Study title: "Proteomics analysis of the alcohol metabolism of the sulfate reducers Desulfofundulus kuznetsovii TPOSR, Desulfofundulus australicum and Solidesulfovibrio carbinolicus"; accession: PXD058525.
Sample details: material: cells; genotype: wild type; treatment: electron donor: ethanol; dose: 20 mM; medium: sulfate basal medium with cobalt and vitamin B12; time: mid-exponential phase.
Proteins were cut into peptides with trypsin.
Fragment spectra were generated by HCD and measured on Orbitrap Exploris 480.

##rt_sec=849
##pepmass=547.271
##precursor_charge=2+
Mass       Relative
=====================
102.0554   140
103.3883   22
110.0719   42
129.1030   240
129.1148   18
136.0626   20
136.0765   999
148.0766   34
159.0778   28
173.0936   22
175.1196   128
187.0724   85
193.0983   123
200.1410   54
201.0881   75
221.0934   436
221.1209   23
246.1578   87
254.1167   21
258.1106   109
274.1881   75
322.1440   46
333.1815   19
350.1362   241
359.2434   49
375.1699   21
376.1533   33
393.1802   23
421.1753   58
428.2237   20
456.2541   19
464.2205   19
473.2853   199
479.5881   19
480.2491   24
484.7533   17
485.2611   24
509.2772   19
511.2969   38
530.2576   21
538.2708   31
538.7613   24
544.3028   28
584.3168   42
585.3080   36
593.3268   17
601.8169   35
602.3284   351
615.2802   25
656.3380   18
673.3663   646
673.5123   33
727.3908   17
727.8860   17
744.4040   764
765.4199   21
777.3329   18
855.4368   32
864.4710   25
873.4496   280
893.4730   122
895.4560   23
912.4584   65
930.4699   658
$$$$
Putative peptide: YGEAAENLAR
Match probability: 0.99
Chemical formula: C46H72N14O17 | Cleavages seen: 9 of 9 | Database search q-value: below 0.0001 | Protein match: Tetratricopeptide repeat protein (C3Y92_16260, A0A4P6HR59)
Fragment assignments:
136.0765: imm. Y
744.4040: y7
930.4699: y9
673.3663: y6
221.0934: b2
602.3284: y5
873.4496: y8
350.1362: b3
473.2853: y4
102.0554: imm. E
175.1196: y1
193.0983: a2
258.1106: int. GEA
246.1578: y2
187.0724: int. GE
201.0881: int. EA
912.4584: y9-H2O
421.1753: b4
359.2434: y3
322.1440: a3
584.3168: y5-H2O
585.3080: y5-NH3
855.4368: y8-H2O
538.2708: parent-H2O++
159.0778: int. GE-CO
538.7613: parent-NH3++
393.1802: a4
173.0936: int. EA-CO
428.2237: y8-H2O++
456.2541: y4-NH3
656.3380: y6-NH3
129.1148: imm. R
Likely also present: AKGATALFGEK, charge 2, m/z 546.81; its peaks: b2 200.1410, y3 333.1815, y4 480.2491, y7 765.4199, y9 893.4730